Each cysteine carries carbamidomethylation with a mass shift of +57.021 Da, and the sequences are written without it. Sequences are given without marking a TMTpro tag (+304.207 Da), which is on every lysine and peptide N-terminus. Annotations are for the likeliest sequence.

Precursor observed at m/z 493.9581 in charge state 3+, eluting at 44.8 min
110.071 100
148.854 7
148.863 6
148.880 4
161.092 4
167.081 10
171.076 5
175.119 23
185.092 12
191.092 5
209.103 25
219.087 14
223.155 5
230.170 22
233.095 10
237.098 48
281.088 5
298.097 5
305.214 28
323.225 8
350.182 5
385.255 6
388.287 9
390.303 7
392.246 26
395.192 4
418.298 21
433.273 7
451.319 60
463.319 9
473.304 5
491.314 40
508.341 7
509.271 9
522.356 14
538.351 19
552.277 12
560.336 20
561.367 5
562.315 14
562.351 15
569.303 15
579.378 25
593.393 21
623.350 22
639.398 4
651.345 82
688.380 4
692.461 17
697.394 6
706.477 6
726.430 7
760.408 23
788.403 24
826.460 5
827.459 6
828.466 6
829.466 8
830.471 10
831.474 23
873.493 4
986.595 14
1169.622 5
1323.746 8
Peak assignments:
- 451.319: y(1)+
- 579.378: y(2)+
- 692.461: y(3)+
- 392.246: b(1)+
- 491.314: b(2)+
- 651.345: b(3)+
- 788.403: b(4)+
- 561.367: y(2)-H2O+
- 562.351: y(2)-NH3+
- 473.304: b(2)-H2O+
- 463.319: a(2)+
- 623.350: a(3)+
- 760.408: a(4)+
- 298.097: CH internal
- 110.071: imm H
- 305.214: intact tag
Proposed sequence: SVCHLQK
Match probability: 99%
Competing matches: none
Mods: only the fixed ones
Chemical formula: C52[13C]14H112N14[15N]4O17S
Calculated mass: 1478.8525 Da
Mass error: +0.0 ppm
Share of listed intensity explained: 48%
Backbone bonds with an ion: 6 of 6
Organism: Mus musculus
Order not shown by the fragments: none

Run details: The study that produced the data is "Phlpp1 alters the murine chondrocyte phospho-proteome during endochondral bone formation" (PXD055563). Sample origin: Mus musculus. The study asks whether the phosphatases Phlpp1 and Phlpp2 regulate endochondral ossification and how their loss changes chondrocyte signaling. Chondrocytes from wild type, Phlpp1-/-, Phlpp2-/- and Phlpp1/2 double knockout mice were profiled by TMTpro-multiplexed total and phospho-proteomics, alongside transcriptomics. Recorded for this sample: material: chondrocytes; extract: total protein (unenriched); fraction: 12. Proteins were digested with trypsin. Measured on Orbitrap Fusion Lumos.